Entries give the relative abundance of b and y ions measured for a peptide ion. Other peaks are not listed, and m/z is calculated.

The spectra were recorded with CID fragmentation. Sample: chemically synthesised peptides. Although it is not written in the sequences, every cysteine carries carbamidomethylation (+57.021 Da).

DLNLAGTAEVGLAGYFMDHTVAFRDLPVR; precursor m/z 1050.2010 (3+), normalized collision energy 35
> 343.161 3 [b3]
> 456.245 4 [b4]
> 484.324 5 [y4]
> 527.282 5 [b5]
> 655.870 3 [y11^2]
> 685.352 2 [b7]
> 713.383 2 [y12^2]
> 756.389 2 [b8]
> 778.904 3 [y13^2]
> 852.438 6 [y14^2]
> 885.431 3 [b9]
> 933.970 4 [y15^2]
> 962.480 26 [y16^2]
> 984.500 4 [b10]
> 988.465 2 [b19^2]
> 997.999 23 [y17^2]
> 1038.988 9 [b20^2]
> 1083.052 52 [y19^2]
> 1132.586 23 [y20^2]
> 1154.605 3 [b12]
> 1173.674 1 [y10]
> 1197.107 34 [y21^2]
> 1225.642 2 [b13]
> 1232.626 33 [y22^2]
> 1283.150 21 [y23^2]
> 1310.733 6 [y11]
> 1311.660 100 [y24^2]
> 1333.139 9 [b25^2]
> 1347.179 61 [y25^2]
> 1403.721 10 [y26^2]
> 1438.208 2 [b27^2]
> 1445.727 1 [b15]
> 1460.742 3 [y27^2]

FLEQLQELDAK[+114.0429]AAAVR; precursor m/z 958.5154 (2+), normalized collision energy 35
> 274.187 3 [y2]
> 345.224 20 [y3]
> 390.202 8 [b3]
> 416.262 28 [y4]
> 458.254 3 [y8^2]
> 487.299 56 [y5]
> 514.796 1 [y9^2]
> 518.261 13 [b4]
> 579.317 1 [y10^2]
> 631.345 25 [b5]
> 643.347 1 [y11^2]
> 699.889 5 [y12^2]
> 715.370 2 [b11^2]
> 729.437 49 [y6]
> 750.888 1 [b12^2]
> 759.404 14 [b6]
> 763.918 4 [y13^2]
> 800.474 85 [y7]
> 828.439 14 [y14^2]
> 871.460 10 [b15^2]
> 884.981 4 [y15^2]
> 888.446 20 [b7]
> 915.501 100 [y8]
> 1001.530 19 [b8]
> 1028.585 77 [y9]
> 1116.557 25 [b9]
> 1157.627 77 [y10]
> 1187.594 15 [b10]
> 1285.686 73 [y11]
> 1398.770 29 [y12]
> 1429.732 19 [b11]
> 1500.769 8 [b12]
> 1526.828 5 [y13]
> 1571.806 11 [b13]
> 1642.844 7 [b14]
> 1655.871 3 [y14]
> 1741.912 11 [b15]

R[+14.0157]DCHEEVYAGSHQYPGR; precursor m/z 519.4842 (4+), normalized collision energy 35
> 232.140 2 [y2]
> 246.632 1 [y4^2]
> 286.151 17 [b2]
> 292.124 11 [b4^2]
> 301.147 5 [y8^3]
> 310.661 2 [y5^2]
> 329.193 14 [y3]
> 356.645 22 [b5^2]
> 379.191 5 [y6^2]
> 392.170 1 [b9^3]
> 412.204 2 [y11^3]
> 421.167 32 [b6^2]
> 422.707 3 [y7^2]
> 446.182 3 [b3]
> 451.217 12 [y8^2]
> 455.218 7 [y12^3]
> 470.701 20 [b7^2]
> 485.874 9 [b12^3]
> 486.736 12 [y9^2]
> 492.257 23 [y4]
> 498.232 11 [y13^3]
> 528.560 8 [b13^3]
> 552.232 6 [b8^2]
> 568.268 22 [y10^2]
> 583.241 17 [b4]
> 587.751 4 [b9^2]
> 597.262 36 [y15^3]
> 615.265 100 [b15^3]
> 616.262 8 [b10^2]
> 617.802 17 [y11^2]
> 620.315 16 [y5]
> 634.273 1 [b16^3]
> 659.778 3 [b11^2]
> 682.323 23 [y12^2]
> 728.307 3 [b12^2]
> 746.844 13 [y13^2]
> 757.374 1 [y6]
> 792.336 1 [b13^2]
> 841.326 1 [b6]
> 901.427 1 [y8]
> 940.394 1 [b7]
> 972.465 1 [y9]

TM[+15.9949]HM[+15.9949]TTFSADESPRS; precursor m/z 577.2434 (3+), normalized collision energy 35
> 249.090 2 [b2]
> 262.151 3 [y2]
> 288.143 1 [y5^2]
> 345.656 6 [y6^2]
> 359.204 41 [y3]
> 368.144 5 [b6^2]
> 381.175 6 [y7^2]
> 386.149 2 [b3]
> 424.691 14 [y8^2]
> 441.678 20 [b7^2]
> 446.236 78 [y4]
> 485.194 17 [b8^2]
> 498.225 26 [y9^2]
> 520.712 36 [b9^2]
> 533.185 5 [b4]
> 548.749 4 [y10^2]
> 634.232 31 [b5]
> 642.747 32 [b11^2]
> 672.790 6 [y12^2]
> 686.263 27 [b12^2]
> 690.305 100 [y6]
> 735.280 16 [b6]
> 741.320 3 [y13^2]
> 761.342 36 [y7]
> 812.840 1 [b14^2]
> 848.374 30 [y8]
> 882.348 20 [b7]
> 969.380 6 [b8]
> 995.443 7 [y9]
> 1040.418 4 [b9]

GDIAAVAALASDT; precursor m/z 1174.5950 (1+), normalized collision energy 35
> 428.214 1 [b5]
> 527.282 3 [b6]
> 598.320 4 [b7]
> 648.320 3 [y7]
> 669.357 22 [b8]
> 747.388 1 [y8]
> 782.441 60 [b9]
> 818.425 1 [y9]
> 853.478 100 [b10]
> 940.510 49 [b11]
> 1055.537 47 [b12]

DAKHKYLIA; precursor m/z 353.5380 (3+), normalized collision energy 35
> 226.616 1 [b4^2]
> 315.166 14 [b3]
> 428.737 7 [b7^2]
> 436.771 2 [y7^2]
> 485.279 100 [b8^2]

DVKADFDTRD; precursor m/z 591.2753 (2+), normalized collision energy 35
> 290.146 1 [y2]
> 327.148 1 [y5^2]
> 343.198 2 [b3]
> 391.194 65 [y3]
> 396.182 5 [b7^2]
> 414.235 11 [b4]
> 484.228 60 [y8^2]
> 506.221 4 [y4]
> 524.757 23 [b9^2]
> 529.262 11 [b5]
> 533.762 100 [y9^2]
> 653.289 17 [y5]
> 676.330 6 [b6]
> 768.316 32 [y6]
> 791.357 43 [b7]
> 839.353 52 [y7]
> 967.448 5 [y8]

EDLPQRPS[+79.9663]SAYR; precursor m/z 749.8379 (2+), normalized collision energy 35
> 338.182 4 [y2]
> 358.161 1 [b3]
> 409.219 2 [y3]
> 455.214 1 [b4]
> 458.705 2 [y7^2]
> 496.251 20 [y4]
> 502.216 2 [b8^2]
> 522.735 12 [y8^2]
> 545.732 1 [b9^2]
> 571.261 33 [y9^2]
> 583.272 3 [b5]
> 627.803 100 [y10^2]
> 662.782 26 [b11^2]
> 663.250 6 [y5]
> 685.317 23 [y11^2]
> 739.373 9 [b6]
> 760.303 5 [y6]
> 916.404 4 [y7]
> 1003.424 2 [b8]
> 1161.494 2 [b10]
> 1324.557 3 [b11]

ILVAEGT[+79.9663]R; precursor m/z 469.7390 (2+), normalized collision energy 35
> 175.119 3 [y1]
> 227.175 57 [b2]
> 326.244 19 [b3]
> 356.655 18 [y6^2]
> 397.281 8 [b4]
> 413.154 22 [y3]
> 526.324 9 [b5]
> 542.197 10 [y4]
> 613.234 47 [y5]
> 712.303 100 [y6]
> 825.387 3 [y7]

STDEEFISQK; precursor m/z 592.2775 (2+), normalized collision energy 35
> 189.087 8 [b2]
> 275.171 4 [y2]
> 304.114 4 [b3]
> 362.203 100 [y3]
> 433.157 10 [b4]
> 475.287 25 [y4]
> 498.238 8 [y8^2]
> 548.761 4 [y9^2]
> 562.199 14 [b5]
> 622.356 33 [y5]
> 709.268 15 [b6]
> 751.398 30 [y6]
> 822.352 50 [b7]
> 880.441 18 [y7]
> 909.384 6 [b8]
> 995.468 64 [y8]
> 1037.442 8 [b9]

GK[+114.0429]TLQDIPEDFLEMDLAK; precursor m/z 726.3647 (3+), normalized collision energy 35
> 300.167 1 [b2]
> 331.234 2 [y3]
> 379.196 1 [b6^2]
> 401.214 1 [b3]
> 410.218 1 [y7^2]
> 435.738 5 [b7^2]
> 446.261 5 [y4]
> 483.752 1 [y8^2]
> 484.264 2 [b8^2]
> 514.298 2 [b4]
> 548.785 2 [b9^2]
> 577.301 10 [y5]
> 605.787 3 [y10^2]
> 642.357 6 [b5]
> 654.313 100 [y11^2]
> 679.833 15 [b11^2]
> 706.344 22 [y6]
> 710.855 4 [y12^2]
> 736.375 2 [b12^2]
> 757.384 8 [b6]
> 768.369 2 [y13^2]
> 800.896 3 [b13^2]
> 819.428 14 [y7]
> 832.398 3 [y14^2]
> 866.417 4 [b14^2]
> 870.468 58 [b7]
> 923.930 2 [b15^2]
> 939.464 2 [y16^2]
> 966.496 6 [y8]
> 967.521 3 [b8]
> 980.472 4 [b16^2]
> 1015.991 6 [b17^2]
> 1081.523 4 [y9]
> 1096.563 1 [b9]
> 1210.566 2 [y10]
> 1211.590 2 [b10]
> 1307.619 13 [y11]

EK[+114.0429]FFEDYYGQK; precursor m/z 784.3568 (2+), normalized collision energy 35
> 275.171 2 [y2]
> 332.193 24 [y3]
> 372.188 14 [b2]
> 387.177 2 [y6^2]
> 455.701 2 [b6^2]
> 495.256 31 [y4]
> 519.256 18 [b3]
> 598.767 2 [y9^2]
> 618.764 2 [b8^2]
> 658.320 38 [y5]
> 666.325 6 [b4]
> 711.304 2 [b10^2]
> 719.836 16 [y10^2]
> 773.346 32 [y6]
> 795.367 2 [b5]
> 902.389 49 [y7]
> 910.394 8 [b6]
> 1049.457 69 [y8]
> 1073.457 4 [b7]
> 1196.526 100 [y9]
> 1236.521 8 [b8]
> 1293.542 2 [b9]
> 1421.601 5 [b10]

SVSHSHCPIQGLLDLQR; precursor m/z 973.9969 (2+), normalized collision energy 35
> 411.199 3 [b4]
> 416.262 28 [y3]
> 498.231 9 [b5]
> 531.289 9 [y4]
> 635.290 10 [b6]
> 644.373 10 [y5]
> 652.314 5 [b12^2]
> 725.385 7 [y12^2]
> 757.457 5 [y6]
> 766.370 3 [b14^2]
> 768.901 9 [y13^2]
> 795.320 33 [b7]
> 814.478 22 [y7]
> 822.912 2 [b15^2]
> 837.431 23 [y14^2]
> 880.947 45 [y15^2]
> 886.941 2 [b16^2]
> 892.373 2 [b8]
> 930.481 5 [y16^2]
> 942.537 27 [y8]
> 1005.457 10 [b9]
> 1055.621 3 [y9]
> 1133.516 13 [b10]
> 1152.674 100 [y10]
> 1190.537 4 [b11]
> 1303.621 8 [b12]
> 1312.704 49 [y11]
> 1416.705 9 [b13]
> 1449.763 27 [y12]
> 1531.732 30 [b14]
> 1536.795 16 [y13]
> 1644.816 3 [b15]
> 1772.875 5 [b16]

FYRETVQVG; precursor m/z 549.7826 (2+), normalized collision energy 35
> 175.108 9 [y2]
> 303.166 6 [y3]
> 402.235 2 [y4]
> 462.732 32 [b7^2]
> 467.240 5 [b3]
> 476.248 1 [y8^2]
> 503.282 24 [y5]
> 512.267 100 [b8^2]
> 596.283 2 [b4]
> 632.325 1 [y6]
> 697.330 4 [b5]
> 788.426 3 [y7]
> 796.399 17 [b6]
> 924.457 36 [b7]